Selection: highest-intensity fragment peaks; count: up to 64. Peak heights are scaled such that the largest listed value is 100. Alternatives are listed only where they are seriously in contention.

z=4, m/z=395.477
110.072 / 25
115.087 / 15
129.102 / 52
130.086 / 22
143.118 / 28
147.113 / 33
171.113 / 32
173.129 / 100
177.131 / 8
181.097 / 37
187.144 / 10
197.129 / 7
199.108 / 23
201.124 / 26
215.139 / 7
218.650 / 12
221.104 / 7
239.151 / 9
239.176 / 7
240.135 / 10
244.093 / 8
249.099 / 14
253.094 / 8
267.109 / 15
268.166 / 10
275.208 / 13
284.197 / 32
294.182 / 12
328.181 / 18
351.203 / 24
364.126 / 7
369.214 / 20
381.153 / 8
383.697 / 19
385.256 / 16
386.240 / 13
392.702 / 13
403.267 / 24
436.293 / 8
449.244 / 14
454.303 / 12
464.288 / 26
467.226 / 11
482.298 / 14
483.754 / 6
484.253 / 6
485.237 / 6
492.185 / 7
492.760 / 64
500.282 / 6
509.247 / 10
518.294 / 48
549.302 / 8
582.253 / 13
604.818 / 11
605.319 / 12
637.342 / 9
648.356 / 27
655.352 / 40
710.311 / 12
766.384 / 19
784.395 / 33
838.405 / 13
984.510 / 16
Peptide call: IGIPTISIEHN[Deamidated]QKK
Estimated probability: 99%
Not ruled out: nothing close
Modified residues: deamidation on N11 | Formula: C70H119N19O22 | Matched intensity: 83% | Precursor neutral mass: 1577.879 Da | Stretches of unproven order: I1-G2, P4-T5
Peak identities: internal IS-28 at 173.129, y8(2+) at 492.760, y1-18 at 129.102, y4 at 518.294, y5 at 655.352, internal PT-18 at 181.097, y1 at 147.113, y6 at 784.395, b2 at 171.113, b3 at 284.197, a2 at 143.118, y11(2+) at 648.356, b5-18 at 464.288, internal IS at 201.124, immonium H at 110.072, y3 at 403.267, internal PT at 199.108, y1-17 at 130.086, internal GIPT at 369.214, y6-18 at 766.384, y6-18(2+) at 383.697, y5(2+) at 328.181, y3-18 at 385.256, y8 at 984.510, internal EH at 267.109, b5 at 482.298, internal EH-18 at 249.099, y7(2+) at 449.244, y6(2+) at 392.702, y3-17 at 386.240, y2 at 275.208, a5 at 454.303, internal SIEH at 467.226, internal HN[Deamidated]QK at 509.247, internal GIP at 268.166, internal TI-28 at 187.144, internal HN[Deamidated]Q at 381.153, y9(2+) at 549.302, internal HN[Deamidated] at 253.094, internal N[Deamidated]Q at 244.093, internal TI at 215.139, internal TI-18 at 197.129, y8-18(2+)+i at 484.253, y8-18(2+) at 483.754, y4-18 at 500.282

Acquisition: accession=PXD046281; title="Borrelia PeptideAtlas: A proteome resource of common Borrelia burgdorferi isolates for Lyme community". Species sampled: Borreliella burgdorferi. Sample conditions: run type: fraction series; strain: B31-5A4; extract: total proteome, high pH reversed-phase fractionation; fraction: fraction 8.